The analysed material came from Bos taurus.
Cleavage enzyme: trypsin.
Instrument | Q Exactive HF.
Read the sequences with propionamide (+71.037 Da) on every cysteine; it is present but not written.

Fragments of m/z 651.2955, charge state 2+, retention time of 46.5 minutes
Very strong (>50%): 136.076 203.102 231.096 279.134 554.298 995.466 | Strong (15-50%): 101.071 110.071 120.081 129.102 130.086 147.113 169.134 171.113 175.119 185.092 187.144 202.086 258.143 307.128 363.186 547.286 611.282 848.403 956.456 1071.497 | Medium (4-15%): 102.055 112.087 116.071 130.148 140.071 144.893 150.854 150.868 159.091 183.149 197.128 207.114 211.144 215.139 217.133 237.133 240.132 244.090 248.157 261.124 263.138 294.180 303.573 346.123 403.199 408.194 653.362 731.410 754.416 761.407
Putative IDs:
1) TEDSDTVPYFK	confident
Molecular formula: C58H84N12O22; Precursor error: -4.5 ppm; Explained intensity: 44%; Cleavages seen: 7 of 10; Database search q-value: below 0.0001; From protein: Melanoma inhibitory activity protein 2 (MIA2, A0A3Q1LM15); Position in protein: 449-459; Residues whose order the peaks leave open: T1-E2, S4-D5, P8-Y9
Ion assignments: immonium E = 102.055; immonium F = 120.081; y1-H2O = 129.102; y1-NH3 = 130.086; immonium Y = 136.076; y1 = 147.113; a2 = 203.102; b2 = 231.096; y2 = 294.180; b3 = 346.123; int PYF = 408.194; y4 = 554.298; y5 = 653.362; y6 = 754.416; y8 = 956.456; y9 = 1071.497